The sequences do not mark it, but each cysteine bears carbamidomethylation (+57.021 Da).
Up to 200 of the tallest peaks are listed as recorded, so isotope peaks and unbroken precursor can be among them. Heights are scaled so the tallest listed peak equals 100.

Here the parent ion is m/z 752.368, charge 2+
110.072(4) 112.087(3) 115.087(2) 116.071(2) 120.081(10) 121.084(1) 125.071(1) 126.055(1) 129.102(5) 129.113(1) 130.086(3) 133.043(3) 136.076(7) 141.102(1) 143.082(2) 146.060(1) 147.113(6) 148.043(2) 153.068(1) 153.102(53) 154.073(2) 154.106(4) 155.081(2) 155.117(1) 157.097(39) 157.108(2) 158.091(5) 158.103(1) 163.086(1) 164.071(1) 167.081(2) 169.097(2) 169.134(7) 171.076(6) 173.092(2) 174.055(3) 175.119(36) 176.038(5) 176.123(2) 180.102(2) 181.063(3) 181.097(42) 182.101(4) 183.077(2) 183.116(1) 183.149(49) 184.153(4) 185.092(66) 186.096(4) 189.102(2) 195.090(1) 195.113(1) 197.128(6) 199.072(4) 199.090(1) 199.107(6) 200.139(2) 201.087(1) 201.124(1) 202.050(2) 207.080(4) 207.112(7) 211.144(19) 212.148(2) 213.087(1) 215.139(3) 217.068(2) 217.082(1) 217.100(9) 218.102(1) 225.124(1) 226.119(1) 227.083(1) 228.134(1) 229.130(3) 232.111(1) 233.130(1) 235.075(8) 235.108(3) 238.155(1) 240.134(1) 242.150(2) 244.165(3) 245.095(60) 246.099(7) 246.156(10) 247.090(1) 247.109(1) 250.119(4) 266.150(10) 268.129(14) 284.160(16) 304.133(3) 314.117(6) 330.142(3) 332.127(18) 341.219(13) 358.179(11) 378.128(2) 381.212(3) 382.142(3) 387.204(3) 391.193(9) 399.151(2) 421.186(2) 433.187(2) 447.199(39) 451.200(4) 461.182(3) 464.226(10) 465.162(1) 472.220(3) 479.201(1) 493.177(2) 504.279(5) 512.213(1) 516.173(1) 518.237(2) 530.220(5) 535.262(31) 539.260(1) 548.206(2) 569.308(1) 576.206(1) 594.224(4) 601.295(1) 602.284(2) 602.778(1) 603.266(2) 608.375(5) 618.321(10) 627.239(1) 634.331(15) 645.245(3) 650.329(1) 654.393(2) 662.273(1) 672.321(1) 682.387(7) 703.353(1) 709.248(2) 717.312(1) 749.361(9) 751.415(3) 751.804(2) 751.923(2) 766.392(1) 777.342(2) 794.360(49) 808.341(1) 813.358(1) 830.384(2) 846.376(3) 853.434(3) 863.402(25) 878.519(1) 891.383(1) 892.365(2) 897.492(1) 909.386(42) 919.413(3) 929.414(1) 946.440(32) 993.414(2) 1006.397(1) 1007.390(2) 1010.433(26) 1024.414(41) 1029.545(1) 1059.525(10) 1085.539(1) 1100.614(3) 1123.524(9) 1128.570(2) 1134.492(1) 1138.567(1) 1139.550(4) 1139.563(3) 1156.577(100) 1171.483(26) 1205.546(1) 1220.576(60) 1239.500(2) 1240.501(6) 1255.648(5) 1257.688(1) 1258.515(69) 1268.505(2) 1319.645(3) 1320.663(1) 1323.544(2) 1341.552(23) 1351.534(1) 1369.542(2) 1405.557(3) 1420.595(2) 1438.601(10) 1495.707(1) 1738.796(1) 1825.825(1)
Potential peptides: {"SPVPIM[Oxidation]NMNLSER": "firm, 99%"}
Mods: oxidation on M6; Share of listed intensity explained: 34%; Bond coverage: 10 of 12; Measured neutral mass: 1502.721 Da; Residues the ladder does not order: S1-P2, S11-E12
Annotation: 1156.58: y10-CH4SO+, 185.09: b2+, 1220.58: y10+, 157.10: a2+, 175.12: y1+, 946.44: y8-CH4SO+, 1010.43: y8+, 863.40: y7+, 284.16: b3+, 358.18: int. PIM[Oxidation], 618.32: y5+, 1059.53: y9-CH4SO+, 266.15: b3-H2O+, 391.19: y3+, 1123.52: y9+, 749.36: y6+, 1255.65: y11-CH4SO+, 158.09: y1-NH3+, 504.28: y4+, 186.10: b2+ isotope, 472.22: int. PIM[Oxidation]N, 846.38: y7-NH3+, 1319.65: y11+, 381.21: b4+, 112.09: immonium R-NH3, 167.08: b2-H2O+, 157.11: y1-H2O+, 176.12: y1+ isotope, 993.41: y8-NH3+, 602.28: y10-NH3++, 603.27: int. PIM[Oxidation]NM, 601.30: y5-NH3+, 129.11: immonium R, 158.10: a2+ isotope

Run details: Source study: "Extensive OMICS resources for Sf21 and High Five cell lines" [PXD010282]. Species in the dataset: Spodoptera frugiperda and Trichoplusia ni. Sample details: strain: Sf21; material: cells; extract: tryptic peptides, high pH reversed-phase prefractionated; method: MaxQuant Andromeda peak list, HCD FTMS. For digestion, trypsin was used. The peak lists were processed by MaxQuant, which moves fragments of known charge to their 1+ m/z.